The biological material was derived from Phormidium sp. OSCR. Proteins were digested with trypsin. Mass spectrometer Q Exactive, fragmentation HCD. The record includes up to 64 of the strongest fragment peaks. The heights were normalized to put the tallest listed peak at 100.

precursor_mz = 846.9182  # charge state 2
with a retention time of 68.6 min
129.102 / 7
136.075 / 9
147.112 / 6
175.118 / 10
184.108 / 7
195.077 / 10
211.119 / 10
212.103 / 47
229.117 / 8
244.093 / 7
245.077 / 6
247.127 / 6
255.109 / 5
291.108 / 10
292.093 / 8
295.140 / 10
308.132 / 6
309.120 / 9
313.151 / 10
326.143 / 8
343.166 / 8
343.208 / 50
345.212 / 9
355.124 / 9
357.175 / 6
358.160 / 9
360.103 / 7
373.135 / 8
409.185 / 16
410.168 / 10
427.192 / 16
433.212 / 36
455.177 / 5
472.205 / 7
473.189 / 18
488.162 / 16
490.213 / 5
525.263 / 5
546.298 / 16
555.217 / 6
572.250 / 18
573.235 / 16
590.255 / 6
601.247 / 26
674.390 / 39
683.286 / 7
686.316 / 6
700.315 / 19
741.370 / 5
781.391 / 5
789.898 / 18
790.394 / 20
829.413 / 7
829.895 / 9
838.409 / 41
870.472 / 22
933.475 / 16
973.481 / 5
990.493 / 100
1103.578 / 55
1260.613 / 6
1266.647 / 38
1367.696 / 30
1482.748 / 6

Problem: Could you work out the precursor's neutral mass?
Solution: Neutral mass = 2 × (m/z − 1.00728) = 1691.822 Da.

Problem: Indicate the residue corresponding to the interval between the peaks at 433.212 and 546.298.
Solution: They sit 113.086 apart, and that matches leucine or isoleucine (L/I) (residue mass 113.084).

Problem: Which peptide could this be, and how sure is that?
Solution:
* NPNTYLGSGDKLGSNR	0.99

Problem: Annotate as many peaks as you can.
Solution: y_10 at 990.493, y_11 at 1103.578, b_2 at 212.103, prec-NH3 2+ at 838.409, y_6 at 674.390, y_12 at 1266.647, y_4 at 433.212, y_13 at 1367.696, y_15 2+ isotope at 790.394, b_5-H2O at 572.250, y_15 2+ at 789.898, y_9 at 933.475, y_5 at 546.298, b_5-NH3 at 573.235, b_4 at 427.192, b_4-H2O at 409.185, internal PNT-H2O at 295.140, y_1 at 175.118, b_4-NH3 at 410.168, internal PNT at 313.151, b_2-NH3 at 195.077, b_3-NH3 at 309.120, imm. Y at 136.075, b_3 at 326.143, y_8-NH3 at 829.413, a_2 at 184.108, b_3-H2O at 308.132, b_12 at 1260.613, b_6-NH3 at 686.316, b_5 at 590.255, y_10-NH3 at 973.481, y_14 2+ at 741.370, y_15-NH3 2+ at 781.391

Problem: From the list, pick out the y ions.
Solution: y1, y4, y5, y6, y9, y10, y11, y12, y13, y14 and y15.

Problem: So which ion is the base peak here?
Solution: For m/z 990.493, the assignment is y_10: the last 10 residues (GSGDKLGSNR), charge 1+.

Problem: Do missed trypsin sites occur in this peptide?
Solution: The number of missed sites is 1: after K11.